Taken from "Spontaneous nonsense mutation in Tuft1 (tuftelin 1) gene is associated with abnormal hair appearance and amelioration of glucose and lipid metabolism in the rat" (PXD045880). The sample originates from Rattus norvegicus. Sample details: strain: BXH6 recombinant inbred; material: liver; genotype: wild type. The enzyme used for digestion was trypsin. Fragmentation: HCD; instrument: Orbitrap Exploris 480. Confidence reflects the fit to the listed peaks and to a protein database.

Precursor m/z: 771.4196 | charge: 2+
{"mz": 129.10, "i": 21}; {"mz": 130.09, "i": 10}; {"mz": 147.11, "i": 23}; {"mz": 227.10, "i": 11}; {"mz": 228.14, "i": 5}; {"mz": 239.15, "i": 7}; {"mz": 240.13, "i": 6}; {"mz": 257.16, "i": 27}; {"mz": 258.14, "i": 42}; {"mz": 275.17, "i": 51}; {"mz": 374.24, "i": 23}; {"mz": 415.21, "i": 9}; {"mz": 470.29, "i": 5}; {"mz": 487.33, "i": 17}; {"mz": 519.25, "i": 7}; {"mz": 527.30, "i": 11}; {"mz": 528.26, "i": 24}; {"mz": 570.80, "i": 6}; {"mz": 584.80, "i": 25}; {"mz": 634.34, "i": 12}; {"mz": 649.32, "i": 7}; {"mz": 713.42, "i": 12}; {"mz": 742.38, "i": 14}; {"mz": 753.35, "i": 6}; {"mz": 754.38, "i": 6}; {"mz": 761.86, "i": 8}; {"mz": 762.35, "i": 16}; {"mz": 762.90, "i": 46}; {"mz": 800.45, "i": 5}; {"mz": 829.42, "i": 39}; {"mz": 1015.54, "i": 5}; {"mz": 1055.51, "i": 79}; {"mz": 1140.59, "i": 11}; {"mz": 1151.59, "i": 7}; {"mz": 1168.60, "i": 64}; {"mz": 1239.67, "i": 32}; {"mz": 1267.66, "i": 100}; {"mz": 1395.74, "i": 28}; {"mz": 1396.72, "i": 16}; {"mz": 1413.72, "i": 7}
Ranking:
1. RLQESQSPELVQK	secure, 99%
Matched intensity: 88%
Bond coverage: 7 of 12
Neutral mass: 1540.825 Da
Order not shown by the fragments: R1-E4, S5-Q6, P8-E9
Interpreted peaks:
{"mz": 129.10, "i": 21} y1-H2O; {"mz": 130.09, "i": 10} y1-NH3; {"mz": 147.11, "i": 23} y1; {"mz": 227.10, "i": 11} internal PE; {"mz": 228.14, "i": 5} internal VQ; {"mz": 239.15, "i": 7} n/a; {"mz": 240.13, "i": 6} n/a; {"mz": 257.16, "i": 27} y2-H2O; {"mz": 258.14, "i": 42} y2-NH3; {"mz": 275.17, "i": 51} y2; {"mz": 374.24, "i": 23} y3; {"mz": 415.21, "i": 9} b7++; {"mz": 470.29, "i": 5} y4-NH3; {"mz": 487.33, "i": 17} y4; {"mz": 519.25, "i": 7} b9-H2O++; {"mz": 527.30, "i": 11} b4; {"mz": 528.26, "i": 24} b9++; {"mz": 570.80, "i": 6} n/a; {"mz": 584.80, "i": 25} b10++; {"mz": 634.34, "i": 12} b11++; {"mz": 649.32, "i": 7} n/a; {"mz": 713.42, "i": 12} y6; {"mz": 742.38, "i": 14} b6; {"mz": 753.35, "i": 6} n/a; {"mz": 754.38, "i": 6} n/a; {"mz": 761.86, "i": 8} n/a; {"mz": 762.35, "i": 16} n/a; {"mz": 762.90, "i": 46} precursor-NH3++; {"mz": 800.45, "i": 5} y7; {"mz": 829.42, "i": 39} b7; {"mz": 1015.54, "i": 5} y9; {"mz": 1055.51, "i": 79} b9; {"mz": 1140.59, "i": 11} n/a; {"mz": 1151.59, "i": 7} n/a; {"mz": 1168.60, "i": 64} b10; {"mz": 1239.67, "i": 32} a11; {"mz": 1267.66, "i": 100} b11; {"mz": 1395.74, "i": 28} b12; {"mz": 1396.72, "i": 16} n/a; {"mz": 1413.72, "i": 7} n/a